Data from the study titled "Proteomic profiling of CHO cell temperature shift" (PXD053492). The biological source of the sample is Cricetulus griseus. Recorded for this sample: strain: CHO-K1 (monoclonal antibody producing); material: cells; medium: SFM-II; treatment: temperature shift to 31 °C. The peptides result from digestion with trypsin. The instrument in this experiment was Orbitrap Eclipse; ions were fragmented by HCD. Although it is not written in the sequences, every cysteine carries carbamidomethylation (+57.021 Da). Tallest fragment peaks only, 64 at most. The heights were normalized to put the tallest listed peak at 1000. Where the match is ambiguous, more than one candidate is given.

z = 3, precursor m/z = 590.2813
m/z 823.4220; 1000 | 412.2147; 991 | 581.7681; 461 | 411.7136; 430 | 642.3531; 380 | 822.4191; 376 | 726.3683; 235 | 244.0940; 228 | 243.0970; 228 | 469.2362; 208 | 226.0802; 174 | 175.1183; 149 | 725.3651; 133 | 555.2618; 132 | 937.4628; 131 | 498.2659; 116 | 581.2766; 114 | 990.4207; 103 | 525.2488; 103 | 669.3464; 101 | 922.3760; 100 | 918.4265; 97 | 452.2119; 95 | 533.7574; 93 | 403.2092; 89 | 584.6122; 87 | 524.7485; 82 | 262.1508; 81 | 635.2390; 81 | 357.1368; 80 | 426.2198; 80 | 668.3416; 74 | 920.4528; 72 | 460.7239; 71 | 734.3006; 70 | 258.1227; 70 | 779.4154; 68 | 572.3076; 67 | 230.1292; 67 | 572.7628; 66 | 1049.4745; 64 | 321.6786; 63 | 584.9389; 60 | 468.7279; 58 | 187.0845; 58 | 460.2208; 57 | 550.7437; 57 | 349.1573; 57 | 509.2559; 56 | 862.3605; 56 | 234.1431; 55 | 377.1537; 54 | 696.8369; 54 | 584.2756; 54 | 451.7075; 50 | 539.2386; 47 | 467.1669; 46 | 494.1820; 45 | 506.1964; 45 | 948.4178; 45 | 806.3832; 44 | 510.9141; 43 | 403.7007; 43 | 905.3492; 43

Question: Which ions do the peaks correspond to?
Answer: [(175.12, "y1+"), (642.35, "y5+"), (321.68, "y5++"), (779.42, "y6+"), (696.84, "y11++"), (377.15, "b4+"), (506.20, "b5+"), (635.24, "b6+"), (734.30, "b7+"), (862.36, "b8+"), (990.42, "b9+"), (509.26, "y8-H2O++"), (349.16, "a4+"), (584.28, "precursor-H2O+++"), (584.61, "precursor-NH3+++")]

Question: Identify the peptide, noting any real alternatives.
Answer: [-17.0265]-QAGHEEVQQHPEQLR
Probability: 0.99

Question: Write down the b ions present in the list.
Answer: b4, b5, b6, b7, b8 and b9.

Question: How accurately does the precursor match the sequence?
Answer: -3.8 ppm, based on a calculated m/z of 590.2836.

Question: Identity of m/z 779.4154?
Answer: The ion observed at m/z 779.4154 is y6+. It represents the last 6 residues (HPEQLR), charge 1+.